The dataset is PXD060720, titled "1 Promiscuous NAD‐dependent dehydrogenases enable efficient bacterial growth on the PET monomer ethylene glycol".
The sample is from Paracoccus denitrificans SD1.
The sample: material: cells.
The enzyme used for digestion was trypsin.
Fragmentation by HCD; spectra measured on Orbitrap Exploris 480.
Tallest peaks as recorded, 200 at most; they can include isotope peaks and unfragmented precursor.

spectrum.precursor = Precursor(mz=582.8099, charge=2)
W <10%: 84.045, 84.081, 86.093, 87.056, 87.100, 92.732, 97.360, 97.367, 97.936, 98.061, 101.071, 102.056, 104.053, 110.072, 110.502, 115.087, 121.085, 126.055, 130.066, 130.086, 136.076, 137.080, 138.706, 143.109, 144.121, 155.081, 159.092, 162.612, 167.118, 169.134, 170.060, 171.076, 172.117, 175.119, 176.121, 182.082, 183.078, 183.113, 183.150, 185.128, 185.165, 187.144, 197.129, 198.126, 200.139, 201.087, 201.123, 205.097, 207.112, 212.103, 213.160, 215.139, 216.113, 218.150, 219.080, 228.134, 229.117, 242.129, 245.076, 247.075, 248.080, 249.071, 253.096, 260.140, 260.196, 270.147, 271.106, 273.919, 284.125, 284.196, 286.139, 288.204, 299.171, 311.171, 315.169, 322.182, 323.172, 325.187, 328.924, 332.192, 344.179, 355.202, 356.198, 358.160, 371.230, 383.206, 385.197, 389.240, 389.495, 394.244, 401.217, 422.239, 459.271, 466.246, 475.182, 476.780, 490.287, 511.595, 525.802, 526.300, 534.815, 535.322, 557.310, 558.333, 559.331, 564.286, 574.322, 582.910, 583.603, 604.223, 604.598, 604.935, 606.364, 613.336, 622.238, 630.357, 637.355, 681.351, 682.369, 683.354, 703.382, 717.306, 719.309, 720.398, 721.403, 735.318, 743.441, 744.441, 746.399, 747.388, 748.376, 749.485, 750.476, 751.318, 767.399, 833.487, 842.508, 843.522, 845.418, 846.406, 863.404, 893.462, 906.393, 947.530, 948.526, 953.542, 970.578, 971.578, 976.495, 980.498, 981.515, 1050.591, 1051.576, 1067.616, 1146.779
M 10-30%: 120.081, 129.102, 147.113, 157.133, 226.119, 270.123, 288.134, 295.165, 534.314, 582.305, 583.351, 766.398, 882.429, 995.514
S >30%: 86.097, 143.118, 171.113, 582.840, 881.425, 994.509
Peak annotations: 147.113 y1 +K, 260.196 y2 +L, 389.240 y3 +E, 490.287 y4 +T, 637.355 y5 +F, 766.398 y6 +E, 881.425 y7 +D, 994.509 y8 +I, 171.113 b2 +AV, 284.196 b3 +I, 129.102 y1-H2O, 130.086 y1-NH3, 371.230 y3-H2O, 976.495 y8-H2O, 143.118 a2, 185.165 internal VI-CO, 201.123 internal ID-CO, 213.160 internal VI, 229.117 internal ID, 245.076 internal DE, 344.179 internal TEL, 358.160 internal IDE, 84.045 Imm-E-H2O, 84.081 Imm-K-NH3, 86.097 Imm-L/I, 102.056 Imm-E, 120.081 Imm-F, 87.100 Imm-L/I 13C, 121.085 Imm-F 13C, 144.121 a2 13C, 172.117 b2 13C, 767.399 y6 13C, 882.429 y7 13C, 995.514 y8 13C
Match: AVIDEFTELK - secure
PTMs: none
Molecular formula: C53H85N11O18
Explained intensity: 48%
Bond coverage: 8 of 9
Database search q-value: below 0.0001
Neutral mass: 1163.605 Da
Order not fixed by the main ion series: A1-V2